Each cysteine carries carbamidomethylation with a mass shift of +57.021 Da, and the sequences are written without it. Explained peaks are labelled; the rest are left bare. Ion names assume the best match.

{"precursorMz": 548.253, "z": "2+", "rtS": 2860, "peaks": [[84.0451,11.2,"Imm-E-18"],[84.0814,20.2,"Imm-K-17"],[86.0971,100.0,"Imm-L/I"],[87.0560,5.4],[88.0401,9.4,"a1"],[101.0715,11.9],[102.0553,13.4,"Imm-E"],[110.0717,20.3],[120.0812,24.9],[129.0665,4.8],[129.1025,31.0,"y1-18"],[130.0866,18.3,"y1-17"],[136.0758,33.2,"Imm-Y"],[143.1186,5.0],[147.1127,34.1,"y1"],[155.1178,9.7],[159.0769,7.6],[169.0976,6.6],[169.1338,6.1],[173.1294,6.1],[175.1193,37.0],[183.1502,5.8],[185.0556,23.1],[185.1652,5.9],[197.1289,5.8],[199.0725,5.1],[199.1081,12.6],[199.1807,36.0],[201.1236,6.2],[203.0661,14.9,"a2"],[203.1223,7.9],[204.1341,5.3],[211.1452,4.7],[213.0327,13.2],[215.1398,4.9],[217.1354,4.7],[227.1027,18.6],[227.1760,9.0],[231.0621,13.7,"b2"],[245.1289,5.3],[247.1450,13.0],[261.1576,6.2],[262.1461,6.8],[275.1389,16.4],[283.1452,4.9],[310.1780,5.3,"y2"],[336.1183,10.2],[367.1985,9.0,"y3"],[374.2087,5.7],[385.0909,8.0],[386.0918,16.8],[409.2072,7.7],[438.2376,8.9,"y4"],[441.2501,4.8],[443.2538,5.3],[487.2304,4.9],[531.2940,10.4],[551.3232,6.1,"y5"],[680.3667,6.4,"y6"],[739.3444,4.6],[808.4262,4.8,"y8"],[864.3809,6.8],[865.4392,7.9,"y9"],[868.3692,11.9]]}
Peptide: DDGGAEIAGYK (confidence 0.99)
Mods: none; Calculated mass: 1094.4880 Da; Bonds covered: 8 of 10; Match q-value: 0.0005; Protein match: Twitchin (unc-22, Q23551); Taxon: Caenorhabditis elegans

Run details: The study's record names Caenorhabditis elegans and Homo sapiens. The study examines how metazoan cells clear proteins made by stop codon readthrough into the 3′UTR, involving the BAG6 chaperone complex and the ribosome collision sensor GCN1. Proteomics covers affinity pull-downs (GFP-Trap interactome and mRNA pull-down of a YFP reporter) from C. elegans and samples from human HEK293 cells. The peptides come from proteins digested with trypsin. Instrument and fragmentation method: Q Exactive HF, HCD.